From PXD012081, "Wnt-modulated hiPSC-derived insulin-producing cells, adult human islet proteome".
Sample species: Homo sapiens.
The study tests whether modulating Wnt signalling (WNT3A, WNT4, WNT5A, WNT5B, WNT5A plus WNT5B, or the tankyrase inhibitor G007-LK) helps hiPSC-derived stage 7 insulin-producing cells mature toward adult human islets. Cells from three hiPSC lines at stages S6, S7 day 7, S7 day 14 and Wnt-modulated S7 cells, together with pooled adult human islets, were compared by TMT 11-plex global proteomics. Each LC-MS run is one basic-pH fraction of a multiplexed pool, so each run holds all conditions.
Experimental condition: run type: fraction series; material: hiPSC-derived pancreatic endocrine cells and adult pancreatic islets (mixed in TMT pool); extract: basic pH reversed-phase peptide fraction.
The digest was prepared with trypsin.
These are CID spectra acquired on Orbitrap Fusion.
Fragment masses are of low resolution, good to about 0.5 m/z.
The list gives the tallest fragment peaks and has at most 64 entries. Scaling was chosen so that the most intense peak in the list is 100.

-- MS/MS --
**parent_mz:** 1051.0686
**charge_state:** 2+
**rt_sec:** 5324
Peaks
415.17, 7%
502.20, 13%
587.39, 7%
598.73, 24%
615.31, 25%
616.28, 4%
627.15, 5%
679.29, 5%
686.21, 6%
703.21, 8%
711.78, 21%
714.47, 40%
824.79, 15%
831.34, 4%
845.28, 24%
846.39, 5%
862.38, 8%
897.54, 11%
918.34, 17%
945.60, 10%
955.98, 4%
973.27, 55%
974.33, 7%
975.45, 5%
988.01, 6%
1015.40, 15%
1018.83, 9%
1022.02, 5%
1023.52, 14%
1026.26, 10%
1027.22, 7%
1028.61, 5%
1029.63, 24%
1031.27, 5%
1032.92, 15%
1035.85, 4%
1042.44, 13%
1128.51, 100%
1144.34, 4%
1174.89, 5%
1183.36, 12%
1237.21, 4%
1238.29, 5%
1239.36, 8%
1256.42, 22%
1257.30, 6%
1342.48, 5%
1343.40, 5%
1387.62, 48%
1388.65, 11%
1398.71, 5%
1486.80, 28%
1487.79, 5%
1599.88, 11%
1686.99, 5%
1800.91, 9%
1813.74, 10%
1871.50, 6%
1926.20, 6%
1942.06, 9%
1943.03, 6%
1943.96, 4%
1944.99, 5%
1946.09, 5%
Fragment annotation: 415.17 = b2 | 502.20 = b3 | 587.39 = a4 | 615.31 = b4 | 703.21 = y6 | 714.47 = b5 | 831.34 = y7 | 845.28 = b6 | 846.39 = b6+i | 918.34 = y8 | 945.60 = a7 | 973.27 = b7 | 974.33 = b7+i | 1128.51 = y10 | 1183.36 = b9 | 1256.42 = y11 | 1257.30 = y11+i | 1387.62 = y12 | 1388.65 = y12+i | 1398.71 = b11 | 1486.80 = y13 | 1487.79 = y13+i | 1599.88 = y14 | 1686.99 = y15 | 1800.91 = y16 | 1813.74 = b15
Likeliest peptide: (+229.16)-ANSLVMQPISQSQAEIR, probability 0.99
Modifications: a TMT 6/10/11-plex tag on the N-terminus
Molecular formula: C86[13C]4H154N25[15N]O29S
Protein: Putative pre-mRNA-splicing factor ATP-dependent RNA helicase DHX32 (DHX32, Q7L7V1)
Protein positions: 372-388
Taxon: Homo sapiens
Neutral mass: 2100.123 Da
Residues whose order the peaks leave open: P8-I9, S12-E15, I16-R17